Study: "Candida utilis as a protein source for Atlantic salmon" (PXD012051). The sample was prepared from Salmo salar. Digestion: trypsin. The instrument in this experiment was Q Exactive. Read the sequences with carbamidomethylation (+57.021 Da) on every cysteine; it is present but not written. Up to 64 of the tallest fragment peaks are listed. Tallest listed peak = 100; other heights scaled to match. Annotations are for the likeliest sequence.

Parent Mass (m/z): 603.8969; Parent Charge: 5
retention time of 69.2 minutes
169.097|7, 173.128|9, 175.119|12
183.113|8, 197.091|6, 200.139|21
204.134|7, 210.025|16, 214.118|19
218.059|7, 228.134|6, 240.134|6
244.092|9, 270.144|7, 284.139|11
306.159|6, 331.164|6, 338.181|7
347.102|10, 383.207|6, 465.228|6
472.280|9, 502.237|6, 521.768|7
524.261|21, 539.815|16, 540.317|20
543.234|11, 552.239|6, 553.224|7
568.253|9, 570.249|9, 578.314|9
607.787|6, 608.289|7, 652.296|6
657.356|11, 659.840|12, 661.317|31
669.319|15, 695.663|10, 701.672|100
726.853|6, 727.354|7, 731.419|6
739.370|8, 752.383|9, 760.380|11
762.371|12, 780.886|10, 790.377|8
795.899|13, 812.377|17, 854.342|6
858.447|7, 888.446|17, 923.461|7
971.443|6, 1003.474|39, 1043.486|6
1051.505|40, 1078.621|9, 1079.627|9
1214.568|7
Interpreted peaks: 175.119 -> y1, 197.091 -> b2-NH3, 214.118 -> b2, 331.164 -> y4^2, 338.181 -> y2, 502.237 -> y7^2, 524.261 -> y3, 543.234 -> int PCER, 570.249 -> b6-H2O, 661.317 -> y4, 669.319 -> b7-H2O, 760.380 -> y5, 858.447 -> y13^2, 888.446 -> y6, 1003.474 -> y7, 1051.505 -> y16^2
Sequence: VNEGSTVNLPCERPPFSKDQVHWYR - good, 90%
Monoisotopic mass: 3014.4457 Da; Error: +0.8 ppm; Matched intensity: 33%; Bond coverage: 10 of 24; Neutral mass: 3014.448 Da